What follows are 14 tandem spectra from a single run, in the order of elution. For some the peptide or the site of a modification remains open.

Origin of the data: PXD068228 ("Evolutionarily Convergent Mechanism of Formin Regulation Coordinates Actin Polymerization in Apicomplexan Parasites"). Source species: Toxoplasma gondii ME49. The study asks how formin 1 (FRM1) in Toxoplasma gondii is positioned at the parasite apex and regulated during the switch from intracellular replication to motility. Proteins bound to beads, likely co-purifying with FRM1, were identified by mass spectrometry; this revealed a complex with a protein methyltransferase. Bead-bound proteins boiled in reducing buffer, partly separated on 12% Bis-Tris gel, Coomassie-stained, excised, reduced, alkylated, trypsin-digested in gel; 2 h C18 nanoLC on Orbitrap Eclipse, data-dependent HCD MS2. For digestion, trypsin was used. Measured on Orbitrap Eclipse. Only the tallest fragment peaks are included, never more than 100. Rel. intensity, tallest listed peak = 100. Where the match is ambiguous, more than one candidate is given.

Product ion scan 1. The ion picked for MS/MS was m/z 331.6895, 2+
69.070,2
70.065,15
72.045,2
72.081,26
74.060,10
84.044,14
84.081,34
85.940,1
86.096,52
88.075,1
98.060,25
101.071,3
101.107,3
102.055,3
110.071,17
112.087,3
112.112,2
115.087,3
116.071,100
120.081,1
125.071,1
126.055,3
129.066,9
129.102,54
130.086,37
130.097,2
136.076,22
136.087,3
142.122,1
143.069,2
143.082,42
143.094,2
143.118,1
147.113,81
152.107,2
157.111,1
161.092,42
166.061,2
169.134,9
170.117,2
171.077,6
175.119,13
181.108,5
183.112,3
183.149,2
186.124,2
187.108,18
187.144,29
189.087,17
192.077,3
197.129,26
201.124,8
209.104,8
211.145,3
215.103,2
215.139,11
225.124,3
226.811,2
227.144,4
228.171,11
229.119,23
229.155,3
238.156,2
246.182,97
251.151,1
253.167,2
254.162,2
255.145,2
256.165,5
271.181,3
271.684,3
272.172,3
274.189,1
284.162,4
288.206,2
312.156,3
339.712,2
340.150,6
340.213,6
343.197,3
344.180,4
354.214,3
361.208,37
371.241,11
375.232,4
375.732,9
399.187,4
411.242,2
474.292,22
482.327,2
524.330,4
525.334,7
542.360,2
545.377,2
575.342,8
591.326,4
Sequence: no confident match

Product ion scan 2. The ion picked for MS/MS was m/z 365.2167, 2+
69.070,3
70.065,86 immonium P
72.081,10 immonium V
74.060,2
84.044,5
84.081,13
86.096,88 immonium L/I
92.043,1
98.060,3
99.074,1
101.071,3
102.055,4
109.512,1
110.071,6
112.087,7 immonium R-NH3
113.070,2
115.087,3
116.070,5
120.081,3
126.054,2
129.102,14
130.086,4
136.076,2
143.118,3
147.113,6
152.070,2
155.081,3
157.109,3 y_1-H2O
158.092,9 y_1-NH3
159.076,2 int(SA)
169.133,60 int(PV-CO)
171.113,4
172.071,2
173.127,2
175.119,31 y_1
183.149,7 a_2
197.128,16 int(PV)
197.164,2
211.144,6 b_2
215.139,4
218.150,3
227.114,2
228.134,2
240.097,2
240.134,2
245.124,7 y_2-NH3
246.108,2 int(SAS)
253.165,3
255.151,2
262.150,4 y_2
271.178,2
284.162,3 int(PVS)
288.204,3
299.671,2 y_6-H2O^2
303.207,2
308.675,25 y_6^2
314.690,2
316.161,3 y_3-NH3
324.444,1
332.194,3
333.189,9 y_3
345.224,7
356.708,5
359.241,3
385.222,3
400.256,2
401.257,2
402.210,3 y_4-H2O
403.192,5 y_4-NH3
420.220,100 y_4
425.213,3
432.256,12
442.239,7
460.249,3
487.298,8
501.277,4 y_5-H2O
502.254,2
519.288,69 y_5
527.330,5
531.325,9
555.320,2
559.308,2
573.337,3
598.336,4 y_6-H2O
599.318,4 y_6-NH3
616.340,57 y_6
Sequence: IPVSASR (0.50) or LPVSASR (0.50)
These differ only by I and L, which have the same mass.

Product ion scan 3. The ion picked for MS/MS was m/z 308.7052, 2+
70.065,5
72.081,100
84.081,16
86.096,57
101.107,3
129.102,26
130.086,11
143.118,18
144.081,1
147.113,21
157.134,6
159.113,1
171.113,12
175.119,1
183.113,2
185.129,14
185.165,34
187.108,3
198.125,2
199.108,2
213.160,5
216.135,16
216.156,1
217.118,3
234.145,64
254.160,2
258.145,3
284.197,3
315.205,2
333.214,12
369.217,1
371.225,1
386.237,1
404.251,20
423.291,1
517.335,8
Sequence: unknown

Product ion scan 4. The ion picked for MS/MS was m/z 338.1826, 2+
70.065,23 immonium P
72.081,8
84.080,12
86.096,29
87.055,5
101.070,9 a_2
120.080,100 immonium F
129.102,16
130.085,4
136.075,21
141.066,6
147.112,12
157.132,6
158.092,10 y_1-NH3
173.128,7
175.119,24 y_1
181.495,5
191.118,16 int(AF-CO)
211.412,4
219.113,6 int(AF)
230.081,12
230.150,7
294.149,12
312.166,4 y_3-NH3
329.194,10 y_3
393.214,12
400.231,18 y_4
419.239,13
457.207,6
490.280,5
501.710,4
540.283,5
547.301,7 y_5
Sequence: GAFAGPR (0.75) or something unlisted (0.25)

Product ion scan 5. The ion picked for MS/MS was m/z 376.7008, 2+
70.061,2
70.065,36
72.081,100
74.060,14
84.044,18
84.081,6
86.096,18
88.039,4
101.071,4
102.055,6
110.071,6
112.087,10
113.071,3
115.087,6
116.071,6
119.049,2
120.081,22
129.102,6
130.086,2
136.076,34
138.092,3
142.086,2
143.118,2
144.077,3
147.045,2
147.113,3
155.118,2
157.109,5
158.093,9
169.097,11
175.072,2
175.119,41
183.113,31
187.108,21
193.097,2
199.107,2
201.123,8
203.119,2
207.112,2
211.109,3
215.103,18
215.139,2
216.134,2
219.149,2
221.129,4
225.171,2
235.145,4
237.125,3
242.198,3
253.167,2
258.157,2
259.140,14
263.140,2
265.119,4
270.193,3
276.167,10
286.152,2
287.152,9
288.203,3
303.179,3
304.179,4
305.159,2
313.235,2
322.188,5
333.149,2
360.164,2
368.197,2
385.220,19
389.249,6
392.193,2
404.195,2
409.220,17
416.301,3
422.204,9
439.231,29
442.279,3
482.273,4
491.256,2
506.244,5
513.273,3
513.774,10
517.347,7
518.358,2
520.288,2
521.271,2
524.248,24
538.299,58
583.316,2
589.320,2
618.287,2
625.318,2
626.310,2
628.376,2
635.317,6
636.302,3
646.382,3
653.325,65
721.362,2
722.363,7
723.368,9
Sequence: not identified

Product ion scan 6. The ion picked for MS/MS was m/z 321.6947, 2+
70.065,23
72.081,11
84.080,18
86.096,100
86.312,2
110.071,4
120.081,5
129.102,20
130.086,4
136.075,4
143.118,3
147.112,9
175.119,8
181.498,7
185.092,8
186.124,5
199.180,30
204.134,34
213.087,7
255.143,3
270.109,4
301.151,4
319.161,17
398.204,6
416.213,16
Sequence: no peptide assigned

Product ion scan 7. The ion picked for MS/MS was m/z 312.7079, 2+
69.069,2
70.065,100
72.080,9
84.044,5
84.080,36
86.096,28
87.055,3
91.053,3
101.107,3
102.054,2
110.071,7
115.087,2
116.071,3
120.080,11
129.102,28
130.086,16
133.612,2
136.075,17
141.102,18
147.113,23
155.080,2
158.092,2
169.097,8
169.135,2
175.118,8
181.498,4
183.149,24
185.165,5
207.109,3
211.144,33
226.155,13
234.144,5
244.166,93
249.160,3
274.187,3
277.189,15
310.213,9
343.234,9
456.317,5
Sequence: unidentified

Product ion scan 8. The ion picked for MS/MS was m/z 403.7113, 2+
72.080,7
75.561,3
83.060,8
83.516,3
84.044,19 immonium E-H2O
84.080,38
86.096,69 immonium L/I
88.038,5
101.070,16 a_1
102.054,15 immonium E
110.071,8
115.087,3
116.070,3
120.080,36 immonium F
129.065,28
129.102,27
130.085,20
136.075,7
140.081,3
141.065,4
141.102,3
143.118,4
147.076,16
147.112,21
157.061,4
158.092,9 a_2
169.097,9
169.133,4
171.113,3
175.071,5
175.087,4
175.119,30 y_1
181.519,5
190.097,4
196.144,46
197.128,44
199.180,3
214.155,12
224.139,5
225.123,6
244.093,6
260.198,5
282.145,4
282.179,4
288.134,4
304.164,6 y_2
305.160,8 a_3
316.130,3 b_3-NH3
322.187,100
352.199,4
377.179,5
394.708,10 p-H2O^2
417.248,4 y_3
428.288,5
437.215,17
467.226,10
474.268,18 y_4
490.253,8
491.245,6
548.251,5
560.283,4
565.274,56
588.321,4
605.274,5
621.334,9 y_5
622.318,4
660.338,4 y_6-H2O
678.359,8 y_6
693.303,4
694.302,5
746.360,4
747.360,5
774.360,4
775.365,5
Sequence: QGFGIER (0.95)

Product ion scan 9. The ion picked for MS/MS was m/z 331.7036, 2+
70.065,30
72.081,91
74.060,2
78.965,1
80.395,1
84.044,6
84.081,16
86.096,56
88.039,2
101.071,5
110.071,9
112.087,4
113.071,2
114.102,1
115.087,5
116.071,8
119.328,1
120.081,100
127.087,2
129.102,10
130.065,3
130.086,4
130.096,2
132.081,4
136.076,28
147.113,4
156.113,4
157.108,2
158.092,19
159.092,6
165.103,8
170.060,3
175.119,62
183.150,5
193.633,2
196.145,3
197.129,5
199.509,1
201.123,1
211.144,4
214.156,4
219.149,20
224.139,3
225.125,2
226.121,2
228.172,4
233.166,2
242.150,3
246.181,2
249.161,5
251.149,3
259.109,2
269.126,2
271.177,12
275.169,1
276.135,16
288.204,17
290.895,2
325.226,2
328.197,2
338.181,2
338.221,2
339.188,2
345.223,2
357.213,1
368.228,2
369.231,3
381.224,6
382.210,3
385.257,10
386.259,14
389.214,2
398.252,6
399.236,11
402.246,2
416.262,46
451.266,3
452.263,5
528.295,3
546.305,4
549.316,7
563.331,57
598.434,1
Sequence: no confident match

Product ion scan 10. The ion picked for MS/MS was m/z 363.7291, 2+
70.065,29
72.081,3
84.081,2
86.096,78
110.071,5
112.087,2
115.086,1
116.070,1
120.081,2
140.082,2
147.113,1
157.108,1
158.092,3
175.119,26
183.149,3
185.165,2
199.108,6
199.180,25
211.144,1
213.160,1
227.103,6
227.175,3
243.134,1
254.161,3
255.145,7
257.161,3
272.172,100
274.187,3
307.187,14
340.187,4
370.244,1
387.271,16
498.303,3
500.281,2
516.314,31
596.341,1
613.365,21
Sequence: not identified

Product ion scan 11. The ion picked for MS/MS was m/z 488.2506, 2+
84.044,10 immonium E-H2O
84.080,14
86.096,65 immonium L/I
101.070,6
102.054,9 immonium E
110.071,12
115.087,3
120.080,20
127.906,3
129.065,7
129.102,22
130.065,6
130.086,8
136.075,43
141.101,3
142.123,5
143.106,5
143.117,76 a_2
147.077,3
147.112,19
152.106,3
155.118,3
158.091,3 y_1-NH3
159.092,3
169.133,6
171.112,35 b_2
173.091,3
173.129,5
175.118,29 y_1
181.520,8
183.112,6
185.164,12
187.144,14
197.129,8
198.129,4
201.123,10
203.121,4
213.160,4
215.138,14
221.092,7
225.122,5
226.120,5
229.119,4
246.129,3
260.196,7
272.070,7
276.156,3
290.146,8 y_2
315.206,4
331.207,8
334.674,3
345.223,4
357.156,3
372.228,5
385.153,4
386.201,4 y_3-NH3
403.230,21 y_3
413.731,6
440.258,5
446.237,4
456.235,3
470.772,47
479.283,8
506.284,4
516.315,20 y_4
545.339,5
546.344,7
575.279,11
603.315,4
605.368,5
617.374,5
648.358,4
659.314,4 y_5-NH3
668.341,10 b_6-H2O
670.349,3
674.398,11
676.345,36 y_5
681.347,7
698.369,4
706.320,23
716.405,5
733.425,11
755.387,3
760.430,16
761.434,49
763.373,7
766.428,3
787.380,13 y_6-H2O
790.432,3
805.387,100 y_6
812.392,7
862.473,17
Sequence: AVEC[+57.0215]LLDR (0.95)
Probable co-eluting peptide: GIVMEDVGR, 2+, precursor 488.25. Ions: y_3 331.207, y_4 446.237, y_5 575.279, y_6 706.320

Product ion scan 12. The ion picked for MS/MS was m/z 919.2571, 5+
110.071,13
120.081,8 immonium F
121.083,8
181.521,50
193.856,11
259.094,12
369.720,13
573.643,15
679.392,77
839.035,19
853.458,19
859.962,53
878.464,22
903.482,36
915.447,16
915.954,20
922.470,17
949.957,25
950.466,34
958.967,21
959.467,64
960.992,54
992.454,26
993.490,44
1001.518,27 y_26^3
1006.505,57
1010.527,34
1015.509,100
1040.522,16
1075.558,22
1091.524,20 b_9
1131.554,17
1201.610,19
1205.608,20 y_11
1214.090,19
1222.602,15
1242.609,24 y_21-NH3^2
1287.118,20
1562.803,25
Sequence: LEM[+15.9949]FALIEQEEQLDVSTVAC[+57.0215]AWVYFERLVQM[+15.9949]GAVDKSVR (0.25) or LTEASLAGSQVTMIDTHYLPFFSALAWYFPGDLDMRVAVMK (0.05) or something unlisted (0.70)
More than one peptide fits the precursor and some of the fragments.

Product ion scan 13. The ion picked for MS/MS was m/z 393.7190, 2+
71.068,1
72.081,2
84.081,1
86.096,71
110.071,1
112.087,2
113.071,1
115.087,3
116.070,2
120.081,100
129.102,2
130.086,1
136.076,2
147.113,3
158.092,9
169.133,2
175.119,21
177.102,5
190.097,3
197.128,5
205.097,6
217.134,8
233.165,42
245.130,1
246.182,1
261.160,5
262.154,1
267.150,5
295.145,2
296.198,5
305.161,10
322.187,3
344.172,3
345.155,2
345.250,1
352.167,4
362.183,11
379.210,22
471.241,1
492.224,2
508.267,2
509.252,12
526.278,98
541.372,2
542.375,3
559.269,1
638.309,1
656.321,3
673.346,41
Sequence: unidentified

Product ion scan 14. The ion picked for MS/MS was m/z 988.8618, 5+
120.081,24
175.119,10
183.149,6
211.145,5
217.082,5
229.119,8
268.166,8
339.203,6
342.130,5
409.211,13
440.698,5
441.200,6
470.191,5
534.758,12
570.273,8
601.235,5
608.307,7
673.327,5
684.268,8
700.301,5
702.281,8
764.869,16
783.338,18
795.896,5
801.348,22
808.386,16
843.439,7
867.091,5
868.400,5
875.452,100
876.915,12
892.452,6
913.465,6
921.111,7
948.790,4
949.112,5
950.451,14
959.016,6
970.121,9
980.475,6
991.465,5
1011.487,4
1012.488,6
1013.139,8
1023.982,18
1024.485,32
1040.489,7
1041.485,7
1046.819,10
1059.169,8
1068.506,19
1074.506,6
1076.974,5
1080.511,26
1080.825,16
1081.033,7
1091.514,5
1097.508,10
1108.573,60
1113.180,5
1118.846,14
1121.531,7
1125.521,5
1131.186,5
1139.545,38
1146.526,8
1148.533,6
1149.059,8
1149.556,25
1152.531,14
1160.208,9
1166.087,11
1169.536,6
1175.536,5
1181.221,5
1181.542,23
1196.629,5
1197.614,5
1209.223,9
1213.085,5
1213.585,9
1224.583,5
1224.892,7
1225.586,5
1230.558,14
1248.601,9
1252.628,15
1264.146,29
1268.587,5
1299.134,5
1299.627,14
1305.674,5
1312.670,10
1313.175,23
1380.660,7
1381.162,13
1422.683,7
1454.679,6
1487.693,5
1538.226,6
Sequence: none found